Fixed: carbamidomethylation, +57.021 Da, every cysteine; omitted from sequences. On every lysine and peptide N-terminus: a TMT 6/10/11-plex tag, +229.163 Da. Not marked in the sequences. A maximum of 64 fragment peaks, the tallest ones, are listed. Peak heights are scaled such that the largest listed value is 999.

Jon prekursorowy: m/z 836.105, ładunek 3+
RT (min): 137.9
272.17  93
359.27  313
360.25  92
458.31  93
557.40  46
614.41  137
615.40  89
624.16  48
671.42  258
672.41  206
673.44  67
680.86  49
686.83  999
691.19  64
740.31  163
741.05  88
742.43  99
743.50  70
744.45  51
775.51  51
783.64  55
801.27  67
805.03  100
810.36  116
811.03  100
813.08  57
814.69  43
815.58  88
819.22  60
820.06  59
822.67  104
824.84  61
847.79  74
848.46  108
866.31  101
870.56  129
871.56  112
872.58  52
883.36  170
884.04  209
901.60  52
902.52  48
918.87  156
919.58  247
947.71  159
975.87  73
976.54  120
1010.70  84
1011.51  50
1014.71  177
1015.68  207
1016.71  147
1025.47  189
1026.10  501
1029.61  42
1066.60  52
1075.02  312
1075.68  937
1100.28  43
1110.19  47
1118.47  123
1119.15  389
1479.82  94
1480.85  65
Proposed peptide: VEDNTLISYDVSAGAAGGVVSPR [near certain, 99%]
Molecular formula: C105[13C]4H177N28[15N]O38; Calculated mass: 2505.2914 Da; Share of listed intensity explained: 27%; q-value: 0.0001; Source protein: StAR-related lipid transfer protein 3 (STARD3, Q14849); Order not fixed by the main ion series: V1-I7, S8-V11, G14-A15, P22-R23
Ion assignments:
359.27 y3+
1075.02 b20++
671.42 y7+
1025.47 y21++ or b19++
1014.71 b7+
740.31 b11++
918.87 b16++
614.41 y6+
870.56 y10+
1118.47 b21++
742.43 y8+
272.17 y2+
458.31 y4+ or b2+
360.25 y3+ 13C
819.22 b13++
783.64 b12++
557.40 y5+

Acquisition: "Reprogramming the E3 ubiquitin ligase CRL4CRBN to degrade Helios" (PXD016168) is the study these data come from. The origin of the sample is Homo sapiens. Sample details: run type: fraction series; strain: Jurkat; material: cells; health: T-cell acute lymphoblastic leukemia cell line; time: 4 hours; tmt channels: vehicle (DMSO) x3, ALV1 1 µM, ALV2 1 µM; fraction: 11. Protease for the digest: trypsin. These are CID spectra acquired on Orbitrap Fusion Lumos. Fragment tolerance: 0.5 m/z.